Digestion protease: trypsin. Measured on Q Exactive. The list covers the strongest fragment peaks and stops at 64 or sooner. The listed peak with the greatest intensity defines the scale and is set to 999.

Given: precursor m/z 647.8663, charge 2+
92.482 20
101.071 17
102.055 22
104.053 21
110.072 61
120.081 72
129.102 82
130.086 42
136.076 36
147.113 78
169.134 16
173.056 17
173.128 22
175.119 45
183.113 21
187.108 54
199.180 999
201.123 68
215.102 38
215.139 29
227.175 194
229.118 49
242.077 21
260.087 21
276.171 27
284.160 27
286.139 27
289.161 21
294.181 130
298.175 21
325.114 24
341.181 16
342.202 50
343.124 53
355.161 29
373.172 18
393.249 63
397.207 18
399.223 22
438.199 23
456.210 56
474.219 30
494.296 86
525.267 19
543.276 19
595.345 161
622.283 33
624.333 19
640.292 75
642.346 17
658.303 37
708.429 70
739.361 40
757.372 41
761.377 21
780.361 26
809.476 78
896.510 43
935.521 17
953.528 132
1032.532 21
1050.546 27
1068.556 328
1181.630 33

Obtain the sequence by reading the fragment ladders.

With m/z 647.8663 and charge 2+, the precursor has a neutral mass of 1293.718 Da.

The y ladder begins at 19.018 (water plus a proton) and is read from the C-terminus:
y1 147.113: +128.095 = K
y2 294.181: +147.068 = F
y3 393.249: +99.068 = V
y4 494.296: +101.047 = T
y5 595.345: +101.049 = T
y6 708.429: +113.084 = L/I
y7 809.476: +101.047 = T
y8 896.510: +87.034 = S
y9 953.528: +57.018 = G
y10 1068.556: +115.028 = D
y11 1181.630: +113.074 = L/I
Remaining mass between the last y ion and MH+: 113.10 = L/I

Reading from the N-terminal end, the b series starts at a proton (1.007):
b2 227.175: +226.168 = tentatively L/I + L/I
b3 342.202: +115.027 = D
b4 399.223: +57.021 = G

LLDGSTITTVFK matches; calculated mass 1293.718 Da. Caveat: nothing in these steps tells L from I.

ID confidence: 99%
Ion assignments:
120.081,imm(F)
129.102,y1-H2O
130.086,y1-NH3
147.113,y1
173.056,internal DG
173.128,internal TV-CO
183.113,internal TV-H2O
199.180,a2
201.123,internal TV
215.139,internal TI
227.175,b2
229.118,internal LD
242.077,internal DGS-H2O
260.087,internal DGS
276.171,y2-H2O
286.139,internal LDG
294.181,y2
342.202,b3
373.172,internal LDGS
393.249,y3
399.223,b4
494.296,y4
595.345,y5
708.429,y6
809.476,y7
896.510,y8
935.521,y9-H2O
953.528,y9
1050.546,y10-H2O
1068.556,y10
1181.630,y11